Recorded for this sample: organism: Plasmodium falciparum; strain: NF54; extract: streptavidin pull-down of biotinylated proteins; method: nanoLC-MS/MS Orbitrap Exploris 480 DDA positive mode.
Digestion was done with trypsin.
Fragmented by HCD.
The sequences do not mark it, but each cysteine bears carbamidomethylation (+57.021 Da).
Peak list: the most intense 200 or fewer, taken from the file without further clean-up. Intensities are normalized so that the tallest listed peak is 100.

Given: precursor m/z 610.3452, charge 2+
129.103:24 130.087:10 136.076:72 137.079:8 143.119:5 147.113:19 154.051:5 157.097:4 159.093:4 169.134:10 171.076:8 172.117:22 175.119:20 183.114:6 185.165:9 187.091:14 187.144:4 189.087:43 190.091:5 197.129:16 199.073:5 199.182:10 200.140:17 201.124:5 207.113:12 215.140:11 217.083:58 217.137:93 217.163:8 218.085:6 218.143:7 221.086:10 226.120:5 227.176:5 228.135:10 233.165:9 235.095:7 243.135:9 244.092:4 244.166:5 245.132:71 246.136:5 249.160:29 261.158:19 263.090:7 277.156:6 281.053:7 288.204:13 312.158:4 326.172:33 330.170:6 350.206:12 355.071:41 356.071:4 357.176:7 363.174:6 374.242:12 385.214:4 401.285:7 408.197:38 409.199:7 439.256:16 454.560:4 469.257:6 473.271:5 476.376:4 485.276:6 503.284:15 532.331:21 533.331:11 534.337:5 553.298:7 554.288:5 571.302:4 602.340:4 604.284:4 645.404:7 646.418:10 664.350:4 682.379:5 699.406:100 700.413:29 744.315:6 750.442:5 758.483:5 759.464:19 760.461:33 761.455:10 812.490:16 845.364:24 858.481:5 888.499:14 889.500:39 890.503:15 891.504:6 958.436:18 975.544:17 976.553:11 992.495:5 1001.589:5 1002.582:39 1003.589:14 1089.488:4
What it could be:
1) MLYIPVEINK	high
PTMs: none
Explained intensity: 41%
Cleavage: one end was not made by the enzyme
Order not fixed by the main ion series: M1-L2, P5-V6
What each peak is: y1-H2O at 129.103; y1-NH3 at 130.087; imm. Y at 136.076; imm. Y isotope at 137.079; y1 at 147.113; a2 at 217.137; a2 isotope at 218.143; b2 at 245.132; b2 isotope at 246.136; y2 at 261.158; int(PVE) at 326.172; y6²⁺ at 350.206; int(EIN) at 357.176; y3 at 374.242; b3 at 408.197; b3 isotope at 409.199; int(IPVE) at 439.256; y4-H2O at 485.276; y4 at 503.284; int(PVEIN) at 553.298; y6-NH3 at 682.379; y6 at 699.406; y6 isotope at 700.413; y7 at 812.490